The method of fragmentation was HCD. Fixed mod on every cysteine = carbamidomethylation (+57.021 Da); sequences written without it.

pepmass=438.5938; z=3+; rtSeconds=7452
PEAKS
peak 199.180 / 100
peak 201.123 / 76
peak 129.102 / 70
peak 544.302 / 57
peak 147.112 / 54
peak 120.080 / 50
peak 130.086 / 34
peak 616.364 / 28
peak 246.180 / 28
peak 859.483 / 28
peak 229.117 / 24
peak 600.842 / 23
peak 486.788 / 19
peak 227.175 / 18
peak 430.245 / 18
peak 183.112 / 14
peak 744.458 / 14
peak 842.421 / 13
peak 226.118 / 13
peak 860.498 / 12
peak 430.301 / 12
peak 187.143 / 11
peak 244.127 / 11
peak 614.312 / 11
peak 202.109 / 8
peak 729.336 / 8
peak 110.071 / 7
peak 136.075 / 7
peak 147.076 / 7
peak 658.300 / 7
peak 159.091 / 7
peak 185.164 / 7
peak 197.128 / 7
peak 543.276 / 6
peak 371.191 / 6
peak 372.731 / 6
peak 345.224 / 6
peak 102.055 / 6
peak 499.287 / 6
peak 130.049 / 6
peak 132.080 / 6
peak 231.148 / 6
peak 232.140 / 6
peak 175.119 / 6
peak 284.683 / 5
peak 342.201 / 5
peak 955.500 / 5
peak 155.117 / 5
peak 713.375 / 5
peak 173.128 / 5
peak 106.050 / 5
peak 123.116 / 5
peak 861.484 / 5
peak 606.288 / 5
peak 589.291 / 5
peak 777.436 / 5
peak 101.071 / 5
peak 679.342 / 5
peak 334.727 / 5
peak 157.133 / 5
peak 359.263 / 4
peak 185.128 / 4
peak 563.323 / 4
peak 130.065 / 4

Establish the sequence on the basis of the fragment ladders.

Neutral precursor mass: 1312.760 Da, from m/z 438.5938 at charge 3+.

The y-ion series, read from the C-terminus, with a start of 19.018 (water plus a proton):
y1 147.112: +128.094 = K
y2 246.180: +99.068 = V
y3 359.263: +113.083 = L/I
y4 430.301: +71.038 = A
y? 616.364: +186.063 = a gap consistent with W, or A + D, or E + G
y? 744.458: +128.094 = K
y? 859.483: +115.025 = D
MH+ minus the last y ion: 454.28 = a stretch that the mass alone does not identify

In the b series, reading runs from the N-terminus and begins at a proton (1.007):
b2 227.175: +226.168 = perhaps L/I + L/I
b3 342.201: +115.026 = D
b? 955.500: +613.299 = a stretch that the mass alone does not identify
Last b -> MH+ - H2O (whole peptide): 340.26 = a stretch that the mass alone does not identify

Between the cleavages of b 342.201 and y 859.483, by the precursor mass: 113.09 = L/I

That gives <gap 226.168>DLDK<gap 186.063>ALVK; these steps do not settle the rest. Any L could be I.

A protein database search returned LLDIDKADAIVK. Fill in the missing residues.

226.168 Da is LL, whose residues add up to 226.168.
186.063 Da is AD, whose residues add up to 186.064.
The whole peptide comes to 1312.760 Da, against 1312.760 measured.

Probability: 99%
Assignments:
147.11	y1
246.18	y2
359.26	y3
430.30	y4
616.36	y6
744.46	y7
372.73	y7²⁺
859.48	y8
430.25	y8²⁺
486.79	y9²⁺
544.30	y10²⁺
600.84	y11²⁺
227.18	b2
342.20	b3
955.50	b9
129.10	y1-H2O
130.09	y1-NH3
199.18	a2
157.13	int. AI-CO
185.13	int. AI
201.12	int. LD-CO
229.12	int. LD
244.13	int. DK
371.19	int. ADAI